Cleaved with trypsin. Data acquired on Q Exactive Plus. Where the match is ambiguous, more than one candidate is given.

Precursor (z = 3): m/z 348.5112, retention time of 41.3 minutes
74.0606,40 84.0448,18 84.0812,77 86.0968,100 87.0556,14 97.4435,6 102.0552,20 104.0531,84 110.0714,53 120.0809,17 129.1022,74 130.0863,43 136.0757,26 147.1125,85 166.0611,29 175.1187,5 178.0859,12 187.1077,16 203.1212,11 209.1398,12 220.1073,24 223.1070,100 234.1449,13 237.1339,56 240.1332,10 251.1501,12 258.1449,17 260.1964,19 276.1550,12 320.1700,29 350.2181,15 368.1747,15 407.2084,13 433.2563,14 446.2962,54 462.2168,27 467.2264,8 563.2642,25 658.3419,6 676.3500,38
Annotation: 74.0606 is y_1++; 84.0448 is immonium E-H2O; 84.0812 is immonium K-NH3; 86.0968 is immonium L/I; 102.0552 is immonium E; 104.0531 is immonium M; 110.0714 is immonium H; 129.1022 is y_1-H2O; 130.0863 is y_1-NH3; 147.1125 is y_1; 203.1212 is a_2; 209.1398 is internal VH-CO; 237.1339 is internal VH; 251.1501 is internal HL; 258.1449 is y_2-H2O; 276.1550 is y_2; 350.2181 is internal VHL; 368.1747 is b_3; 407.2084 is y_7++; 462.2168 is y_4; 467.2264 is internal HLTD; 563.2642 is y_5; 658.3419 is y_6-H2O; 676.3500 is y_6
Sequence: MVHLTDAEK
Posterior probability: 0.99
Theoretical neutral mass: 1042.5117 Da | Cleavages seen: 6 of 8 | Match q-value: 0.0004 | Measured neutral mass: 1042.512 Da